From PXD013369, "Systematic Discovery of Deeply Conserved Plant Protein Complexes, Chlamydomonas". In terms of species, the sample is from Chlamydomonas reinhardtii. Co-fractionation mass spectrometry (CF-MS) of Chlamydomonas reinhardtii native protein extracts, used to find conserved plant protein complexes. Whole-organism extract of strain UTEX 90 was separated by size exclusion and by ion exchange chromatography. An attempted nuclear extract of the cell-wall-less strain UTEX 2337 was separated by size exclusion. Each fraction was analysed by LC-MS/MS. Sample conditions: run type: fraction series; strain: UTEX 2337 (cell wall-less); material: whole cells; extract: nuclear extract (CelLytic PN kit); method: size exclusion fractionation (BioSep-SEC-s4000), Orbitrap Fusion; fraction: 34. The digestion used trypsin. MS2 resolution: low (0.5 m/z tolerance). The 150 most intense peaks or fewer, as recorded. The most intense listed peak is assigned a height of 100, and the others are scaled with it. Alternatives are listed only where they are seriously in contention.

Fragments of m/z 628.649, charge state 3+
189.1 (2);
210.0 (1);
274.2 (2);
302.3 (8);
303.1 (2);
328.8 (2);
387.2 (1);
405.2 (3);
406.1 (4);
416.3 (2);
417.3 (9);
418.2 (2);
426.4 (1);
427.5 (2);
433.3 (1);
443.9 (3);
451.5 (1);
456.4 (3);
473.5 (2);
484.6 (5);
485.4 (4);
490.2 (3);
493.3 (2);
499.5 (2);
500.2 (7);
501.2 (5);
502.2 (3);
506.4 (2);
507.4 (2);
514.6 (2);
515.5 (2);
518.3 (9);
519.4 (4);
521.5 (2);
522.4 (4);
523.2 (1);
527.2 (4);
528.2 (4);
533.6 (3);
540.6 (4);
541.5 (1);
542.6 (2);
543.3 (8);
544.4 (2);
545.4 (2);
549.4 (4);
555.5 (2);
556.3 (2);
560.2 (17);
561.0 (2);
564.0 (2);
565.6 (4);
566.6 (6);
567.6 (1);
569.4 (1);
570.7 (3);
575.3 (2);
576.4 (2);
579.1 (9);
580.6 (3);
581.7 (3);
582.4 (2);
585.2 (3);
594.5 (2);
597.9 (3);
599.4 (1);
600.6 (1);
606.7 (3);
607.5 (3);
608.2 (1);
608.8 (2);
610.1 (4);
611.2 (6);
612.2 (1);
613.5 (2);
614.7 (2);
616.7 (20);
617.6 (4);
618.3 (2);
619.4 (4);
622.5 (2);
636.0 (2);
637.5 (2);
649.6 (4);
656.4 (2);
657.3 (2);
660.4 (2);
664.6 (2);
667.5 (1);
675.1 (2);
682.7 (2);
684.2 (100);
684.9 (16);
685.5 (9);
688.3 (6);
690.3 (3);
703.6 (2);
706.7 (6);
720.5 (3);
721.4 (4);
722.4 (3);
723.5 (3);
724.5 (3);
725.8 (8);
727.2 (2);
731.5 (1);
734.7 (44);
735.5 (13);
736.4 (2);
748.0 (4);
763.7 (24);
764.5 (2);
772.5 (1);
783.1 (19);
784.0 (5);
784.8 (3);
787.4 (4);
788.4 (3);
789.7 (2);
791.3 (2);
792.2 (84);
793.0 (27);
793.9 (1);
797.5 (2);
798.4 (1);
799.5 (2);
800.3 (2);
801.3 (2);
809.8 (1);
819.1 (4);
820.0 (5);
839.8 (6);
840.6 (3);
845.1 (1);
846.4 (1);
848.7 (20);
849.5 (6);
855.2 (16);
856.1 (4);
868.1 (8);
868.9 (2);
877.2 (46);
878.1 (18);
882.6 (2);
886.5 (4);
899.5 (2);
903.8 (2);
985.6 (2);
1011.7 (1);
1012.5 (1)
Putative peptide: MGIDTPGQVVVMIHSGSR (0.99)
PTMs: none | Calculated monoisotopic mass: 1882.9393 Da | Intensity explained: 42% | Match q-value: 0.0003 | Precursor neutral mass: 1882.925 Da
Assigned peaks: 189.1 [b2], 302.3 [b3], 417.3 [b4], 418.2 [b4 M+1], 518.3 [b5], 519.4 [b5 M+1], 543.3 [y5], 544.4 [y5 M+1], 560.2 [y16-H2O 3+], 656.4 [y6], 684.2 [y13 2+], 734.7 [y14 2+], 787.4 [y7], 792.2 [y15 2+], 848.7 [y16 2+], 877.2 [y17 2+], 886.5 [y8], 899.5 [b9]